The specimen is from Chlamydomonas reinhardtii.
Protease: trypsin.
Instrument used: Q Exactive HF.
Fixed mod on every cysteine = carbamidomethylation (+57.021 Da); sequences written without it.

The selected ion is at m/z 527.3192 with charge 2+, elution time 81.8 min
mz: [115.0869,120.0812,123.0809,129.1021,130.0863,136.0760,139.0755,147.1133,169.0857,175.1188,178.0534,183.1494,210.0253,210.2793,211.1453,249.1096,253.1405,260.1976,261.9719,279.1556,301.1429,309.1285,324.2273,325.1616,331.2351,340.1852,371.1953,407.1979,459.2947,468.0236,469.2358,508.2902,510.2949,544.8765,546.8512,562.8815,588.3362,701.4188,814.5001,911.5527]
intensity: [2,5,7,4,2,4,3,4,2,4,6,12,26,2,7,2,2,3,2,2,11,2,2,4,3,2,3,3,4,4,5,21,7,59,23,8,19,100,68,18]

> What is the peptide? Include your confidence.
AAPLLEQALK - 99%

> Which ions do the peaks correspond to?
y1 +K	147.1133
y2 +L	260.1976
y3 +A	331.2351
y4 +Q	459.2947
y5 +E	588.3362
y6 +L	701.4188
y7 +L	814.5001
y8 +P	911.5527
y1-H2O	129.1021
y1-NH3	130.0863
a2	115.0869
internal PL-CO	183.1494
internal PL	211.1453
internal PLL	324.2273
internal LEQ	371.1953

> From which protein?
Uncharacterized protein (CHLRE_12g558600v5, A0A2K3D5P3), residues 224 to 233.

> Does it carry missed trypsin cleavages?
None were missed.